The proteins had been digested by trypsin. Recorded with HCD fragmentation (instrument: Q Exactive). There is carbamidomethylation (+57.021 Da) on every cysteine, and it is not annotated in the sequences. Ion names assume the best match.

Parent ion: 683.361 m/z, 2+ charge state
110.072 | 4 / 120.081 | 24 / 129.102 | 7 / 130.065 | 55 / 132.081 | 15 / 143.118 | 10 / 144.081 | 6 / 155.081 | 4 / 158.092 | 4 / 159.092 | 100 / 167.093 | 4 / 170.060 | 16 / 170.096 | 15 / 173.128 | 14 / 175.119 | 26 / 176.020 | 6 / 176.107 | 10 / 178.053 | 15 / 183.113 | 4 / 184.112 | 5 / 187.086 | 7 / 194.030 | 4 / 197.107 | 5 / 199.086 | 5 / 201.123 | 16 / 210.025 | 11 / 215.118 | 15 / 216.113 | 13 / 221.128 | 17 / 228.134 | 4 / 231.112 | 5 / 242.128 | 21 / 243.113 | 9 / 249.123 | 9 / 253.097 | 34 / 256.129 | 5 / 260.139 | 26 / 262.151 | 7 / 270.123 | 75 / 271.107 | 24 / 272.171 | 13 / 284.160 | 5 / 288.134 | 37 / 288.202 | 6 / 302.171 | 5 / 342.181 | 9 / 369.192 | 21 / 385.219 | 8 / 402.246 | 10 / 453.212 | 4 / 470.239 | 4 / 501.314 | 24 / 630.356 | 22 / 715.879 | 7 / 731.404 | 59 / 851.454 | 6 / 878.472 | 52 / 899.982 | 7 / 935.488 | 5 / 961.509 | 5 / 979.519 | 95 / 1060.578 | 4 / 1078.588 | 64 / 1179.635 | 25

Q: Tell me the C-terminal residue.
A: R = arginine.

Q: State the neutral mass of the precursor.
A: It comes to 1364.707 Da, via (m/z − 1.00728) × 2.

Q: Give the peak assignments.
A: 175.119 [y1 +R], 288.202 [y2 +L], 402.246 [y3 +N], 501.314 [y4 +V], 630.356 [y5 +E], 731.404 [y6 +T], 878.472 [y7 +F], 979.519 [y8 +T], 1078.588 [y9 +V], 1179.635 [y10 +T], 288.134 [b2 +WT], 158.092 [y1-NH3], 385.219 [y3-NH3], 961.509 [y8-H2O], 1060.578 [y9-H2O], 270.123 [b2-H2O], 369.192 [b3-H2O], 470.239 [b4-H2O], 260.139 [a2], 173.128 [int. TV-CO], 183.113 [int. TV-H2O], 201.123 [int. TV], 221.128 [int. TF-CO], 228.134 [int. NL], 231.112 [int. TF-H2O], 249.123 [int. TF], 284.160 [int. TVT-H2O], 302.171 [int. TVT], 120.081 [immonium F], 159.092 [immonium W]

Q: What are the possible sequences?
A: WTVTFTEVNLR
Estimated confidence: 99%

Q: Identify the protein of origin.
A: VWFD domain-containing protein (BOX15_Mlig008746g5, A0A267G4B8), residues 137 to 147; number of other genes with the same peptide: 2.

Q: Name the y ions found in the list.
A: y1, y2, y3, y4, y5, y6, y7, y8, y9 and y10.

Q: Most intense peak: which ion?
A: Peak m/z 159.092 -> immonium W: the immonium ion of tryptophan.